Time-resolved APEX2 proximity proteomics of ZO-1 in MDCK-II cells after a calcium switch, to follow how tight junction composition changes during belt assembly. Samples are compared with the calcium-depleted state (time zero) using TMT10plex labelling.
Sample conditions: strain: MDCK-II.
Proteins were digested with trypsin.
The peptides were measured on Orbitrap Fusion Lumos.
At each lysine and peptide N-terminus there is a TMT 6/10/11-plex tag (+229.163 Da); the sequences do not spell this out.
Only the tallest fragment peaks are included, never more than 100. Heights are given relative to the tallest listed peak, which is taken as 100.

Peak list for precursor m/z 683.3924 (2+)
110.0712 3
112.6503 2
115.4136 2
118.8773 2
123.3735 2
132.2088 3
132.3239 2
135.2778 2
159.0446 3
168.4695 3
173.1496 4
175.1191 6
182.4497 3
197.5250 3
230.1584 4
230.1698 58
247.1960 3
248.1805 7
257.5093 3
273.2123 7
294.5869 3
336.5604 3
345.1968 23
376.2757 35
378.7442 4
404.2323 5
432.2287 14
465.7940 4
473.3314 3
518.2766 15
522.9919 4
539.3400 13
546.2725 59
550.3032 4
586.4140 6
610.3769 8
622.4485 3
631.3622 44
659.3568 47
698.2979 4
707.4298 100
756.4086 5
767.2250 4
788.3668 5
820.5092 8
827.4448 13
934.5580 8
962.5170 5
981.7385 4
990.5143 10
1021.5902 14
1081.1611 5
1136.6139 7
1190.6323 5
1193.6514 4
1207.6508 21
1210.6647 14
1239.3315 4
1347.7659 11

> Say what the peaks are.
376.28 [y1 +K], 539.34 [y2 +Y], 610.38 [y3 +A], 707.43 [y4 +P], 820.51 [y5 +L], 934.56 [y6 +N], 1021.59 [y7 +S], 345.20 [b1 +D], 432.23 [b2 +S], 546.27 [b3 +N], 659.36 [b4 +L], 756.41 [b5 +P], 827.44 [b6 +A], 990.51 [b7 +Y], 404.23 [a2], 518.28 [a3], 631.36 [a4], 962.52 [a7], 230.17 [intact tag]

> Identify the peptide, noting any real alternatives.
  DSNLPAYK [secure]

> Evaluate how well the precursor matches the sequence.
Theoretical m/z = 683.3926, thus error = -0.2 ppm.

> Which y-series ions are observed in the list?
y1, y2, y3, y4, y5, y6 and y7.

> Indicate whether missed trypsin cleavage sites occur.
No missed cleavages.

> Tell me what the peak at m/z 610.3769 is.
m/z 610.3769 is due to y3, that is, the last 3 residues (AYK), charge 1+.